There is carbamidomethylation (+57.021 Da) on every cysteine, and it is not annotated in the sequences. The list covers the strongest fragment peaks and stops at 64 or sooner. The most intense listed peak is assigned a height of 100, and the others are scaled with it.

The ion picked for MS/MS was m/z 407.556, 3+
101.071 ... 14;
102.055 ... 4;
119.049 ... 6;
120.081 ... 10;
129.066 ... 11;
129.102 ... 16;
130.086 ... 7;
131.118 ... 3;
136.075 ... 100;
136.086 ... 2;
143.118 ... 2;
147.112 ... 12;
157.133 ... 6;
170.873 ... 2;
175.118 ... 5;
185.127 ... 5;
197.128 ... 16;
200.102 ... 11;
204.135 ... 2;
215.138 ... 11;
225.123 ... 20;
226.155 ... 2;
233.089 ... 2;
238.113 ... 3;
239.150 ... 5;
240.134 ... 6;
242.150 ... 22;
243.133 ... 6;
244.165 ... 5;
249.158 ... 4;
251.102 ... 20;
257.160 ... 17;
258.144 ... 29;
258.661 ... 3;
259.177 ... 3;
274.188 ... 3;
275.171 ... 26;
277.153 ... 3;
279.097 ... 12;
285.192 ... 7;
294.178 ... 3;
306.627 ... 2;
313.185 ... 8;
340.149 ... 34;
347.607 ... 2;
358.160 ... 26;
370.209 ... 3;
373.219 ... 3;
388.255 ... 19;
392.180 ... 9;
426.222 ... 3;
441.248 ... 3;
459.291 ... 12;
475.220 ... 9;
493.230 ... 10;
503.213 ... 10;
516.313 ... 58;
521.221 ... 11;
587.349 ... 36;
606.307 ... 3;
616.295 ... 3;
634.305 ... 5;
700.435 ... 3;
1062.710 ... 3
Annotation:
147.112 y1
275.171 y2
388.255 y3
459.291 y4
516.313 y5
258.661 y5++
587.349 y6
294.178 y6++
700.435 y7
243.133 b2
358.160 b3
521.221 b4
634.305 b5
129.102 y1-H2O
130.086 y1-NH3
257.160 y2-H2O
258.144 y2-NH3
225.123 b2-H2O
340.149 b3-H2O
503.213 b4-H2O
616.295 b5-H2O
102.055 a1
215.138 a2
493.230 a4
129.066 internal AG
157.133 internal LA-CO
185.127 internal LA
200.102 internal AGA
242.150 internal IQ
249.158 internal YL-CO
251.102 internal DY-CO
277.153 internal YL
279.097 internal DY
313.185 internal AIQ
370.209 internal GAIQ
392.180 internal LDY
101.071 imm Q
136.075 imm Y
Peptide: ELDYLAGAIQK [near certain, 99%]
Calculated mass: 1219.6449 Da; Backbone bonds with an ion: 9 of 10; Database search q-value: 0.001; Protein match: Phosphoglycerate kinase (AXG93_1543s1030, A0A176VXE6); Protein positions: 276-286; Protein's organism: Marchantia polymorpha

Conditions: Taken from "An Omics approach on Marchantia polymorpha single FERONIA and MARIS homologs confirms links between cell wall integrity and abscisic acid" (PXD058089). Derived from Marchantia polymorpha. Experimental condition: run type: fraction series; material: thallus with rhizoids; pooled conditions: Tak-1, Tak-2, Mpfer-1, Mpmri-1; extract: strong cation exchange fractionation; fraction: SCX fraction 5. The protease used was trypsin. Tandem mass spectra were obtained on Q Exactive Plus by means of HCD fragmentation.